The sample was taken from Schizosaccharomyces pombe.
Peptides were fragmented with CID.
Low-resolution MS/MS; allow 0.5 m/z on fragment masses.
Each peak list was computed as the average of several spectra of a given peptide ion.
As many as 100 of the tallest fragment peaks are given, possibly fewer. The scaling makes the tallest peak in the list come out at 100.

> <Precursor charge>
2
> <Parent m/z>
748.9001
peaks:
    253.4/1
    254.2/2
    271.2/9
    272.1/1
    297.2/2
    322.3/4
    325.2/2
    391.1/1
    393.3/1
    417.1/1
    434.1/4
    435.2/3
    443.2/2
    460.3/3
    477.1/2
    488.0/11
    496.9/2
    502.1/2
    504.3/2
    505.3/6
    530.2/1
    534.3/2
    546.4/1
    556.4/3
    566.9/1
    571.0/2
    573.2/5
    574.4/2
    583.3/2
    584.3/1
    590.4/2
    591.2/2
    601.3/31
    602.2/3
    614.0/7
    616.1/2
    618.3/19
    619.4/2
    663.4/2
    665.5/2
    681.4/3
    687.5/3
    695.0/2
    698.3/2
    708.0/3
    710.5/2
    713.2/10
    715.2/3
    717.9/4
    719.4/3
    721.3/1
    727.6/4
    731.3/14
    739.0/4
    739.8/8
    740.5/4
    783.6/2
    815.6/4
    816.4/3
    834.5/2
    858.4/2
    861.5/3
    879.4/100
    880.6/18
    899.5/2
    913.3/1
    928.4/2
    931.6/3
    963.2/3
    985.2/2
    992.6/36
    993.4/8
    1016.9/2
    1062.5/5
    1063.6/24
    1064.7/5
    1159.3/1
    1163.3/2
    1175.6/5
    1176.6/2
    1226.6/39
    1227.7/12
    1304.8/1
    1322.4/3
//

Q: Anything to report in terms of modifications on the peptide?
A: Yes, record oxidation on M9.

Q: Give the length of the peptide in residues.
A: It has 13 residues.

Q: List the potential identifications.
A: {"NGVYALPTM[Oxidation]VLFR": "99%"}

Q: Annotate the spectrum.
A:
322.3  y2 +FR
534.3  y4 +VL
681.4  y5 +M[Oxidation]
879.4  y7 +PT
992.6  y8 +L
496.9  y8 2+
1063.6  y9 +A
1226.6  y10 +Y
614.0  y10 2+
271.2  b3 +NGV
434.1  b4 +Y
505.3  b5 +A
618.3  b6 +L
715.2  b7 +P
1062.5  b10 +TM[Oxidation]V
1175.6  b11 +L
861.5  y7-H2O
601.3  b6-NH3
698.3  b7-NH3
590.4  a6
488.0  y8-H2O 2+ or b5-NH3
739.8  precursor-H2O 2+
602.2  b6-NH3 M+1
619.4  b6 M+1
880.6  y7 M+1
993.4  y8 M+1
1064.7  y9 M+1
1176.6  b11 M+1
1227.7  y10 M+1

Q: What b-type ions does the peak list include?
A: b3, b4, b5, b6, b7, b10 and b11.

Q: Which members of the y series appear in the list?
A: y2, y4, y5, y7, y8, y9 and y10.